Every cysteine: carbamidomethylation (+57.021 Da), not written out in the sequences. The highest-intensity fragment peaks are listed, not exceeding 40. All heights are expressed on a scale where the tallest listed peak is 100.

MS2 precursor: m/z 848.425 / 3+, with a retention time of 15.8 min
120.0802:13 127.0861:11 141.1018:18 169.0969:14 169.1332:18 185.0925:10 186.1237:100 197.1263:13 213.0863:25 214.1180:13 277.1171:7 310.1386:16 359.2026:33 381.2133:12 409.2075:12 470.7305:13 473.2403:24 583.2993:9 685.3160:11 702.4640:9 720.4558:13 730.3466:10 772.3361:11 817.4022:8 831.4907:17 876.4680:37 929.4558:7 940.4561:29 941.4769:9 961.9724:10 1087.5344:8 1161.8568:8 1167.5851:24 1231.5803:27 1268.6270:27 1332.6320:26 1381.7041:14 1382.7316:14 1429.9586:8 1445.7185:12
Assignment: NVPDPVFESILTGSFPLM[Oxidation]SHPSR
Probability: 0.90
PTMs: oxidation on M18 | Molecular formula: C114H175N29O35S | Share of listed intensity explained: 72% | Cleavages seen: 8 of 22
Fragment assignments: 359.2026 -> y3, 583.2993 -> y5, 940.4561 -> y8, 470.7305 -> y8++, 1087.5344 -> y9, 1231.5803 -> y11, 1332.6320 -> y12, 1445.7185 -> y13, 214.1180 -> b2, 876.4680 -> y8-CH4SO, 1167.5851 -> y11-CH4SO, 1268.6270 -> y12-CH4SO, 186.1237 -> a2, 169.1332 -> VP-CO internal, 185.0925 -> PS internal, 197.1263 -> VP internal, 213.0863 -> PD internal, 277.1171 -> FE internal, 310.1386 -> PDP internal, 409.2075 -> VPDP internal, 473.2403 -> PVFE internal, 685.3160 -> PDPVFE internal, 120.0802 -> imm(F)

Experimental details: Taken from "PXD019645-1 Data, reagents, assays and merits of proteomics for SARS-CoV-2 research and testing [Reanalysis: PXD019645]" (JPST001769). The proteins had been digested by trypsin. For these measurements the instrument was Orbitrap Fusion Lumos.